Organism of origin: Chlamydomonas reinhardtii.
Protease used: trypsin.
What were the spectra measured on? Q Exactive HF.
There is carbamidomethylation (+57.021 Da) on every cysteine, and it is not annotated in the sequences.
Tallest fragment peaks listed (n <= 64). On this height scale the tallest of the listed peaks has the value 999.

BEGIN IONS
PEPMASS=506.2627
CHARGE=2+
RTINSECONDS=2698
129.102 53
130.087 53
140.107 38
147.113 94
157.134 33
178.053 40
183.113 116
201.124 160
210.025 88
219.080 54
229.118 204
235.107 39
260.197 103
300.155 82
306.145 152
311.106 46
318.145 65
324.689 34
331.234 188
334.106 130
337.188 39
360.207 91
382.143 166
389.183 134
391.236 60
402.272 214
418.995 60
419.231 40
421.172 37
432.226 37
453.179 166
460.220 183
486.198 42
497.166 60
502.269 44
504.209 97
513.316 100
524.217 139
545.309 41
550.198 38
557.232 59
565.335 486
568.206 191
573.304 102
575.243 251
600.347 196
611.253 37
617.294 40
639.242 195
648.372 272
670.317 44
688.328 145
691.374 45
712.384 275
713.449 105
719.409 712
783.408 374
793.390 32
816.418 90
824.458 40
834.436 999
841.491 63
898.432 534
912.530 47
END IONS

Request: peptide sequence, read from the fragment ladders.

With a charge of 2+, the precursor at m/z 506.2627 amounts to 1010.511 Da as a neutral molecule.

The y series is read from the C-terminus and starts from water plus a proton (19.018):
y1 147.113: +128.095 = K
y2 260.197: +113.084 = L/I
y3 331.234: +71.037 = A
y4 402.272: +71.038 = A
y5 565.335: +163.063 = Y
y7 783.408: +218.073 = a gap that could be A + M(+15.99), or M + S
y8 898.432: +115.024 = D
MH+ exceeds the last y ion by 113.09, corresponding to L/I

b series, read from the N-terminus, starting from a proton (1.007):
b2 229.118: +228.111 = a gap that could be D + L/I, or E + V, or M + P
b3 300.155: +71.037 = A

Between the cleavages of b 300.155 and y 565.335, by the precursor mass: 147.04 = M(+15.99)

The spectrum is assigned to LDAM[+15.9949]YAAIK, calculated mass 1010.511 Da. Note that the steps do not separate L from I.

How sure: near certain, 99%
Peak identities: 147.113 = y1+, 260.197 = y2+, 331.234 = y3+, 402.272 = y4+, 565.335 = y5+, 783.408 = y7+, 898.432 = y8+, 229.118 = b2+, 300.155 = b3+, 129.102 = y1-H2O+, 130.087 = y1-NH3+, 648.372 = y6-CH4SO+, 719.409 = y7-CH4SO+, 834.436 = y8-CH4SO+, 617.294 = b6-CH4SO+, 688.328 = b7-CH4SO+, 201.124 = a2+, 306.145 = YAA internal, 334.106 = DAM[+15.9949] internal, 382.143 = AM[+15.9949]Y internal, 419.231 = YAAI internal, 453.179 = AM[+15.9949]YA internal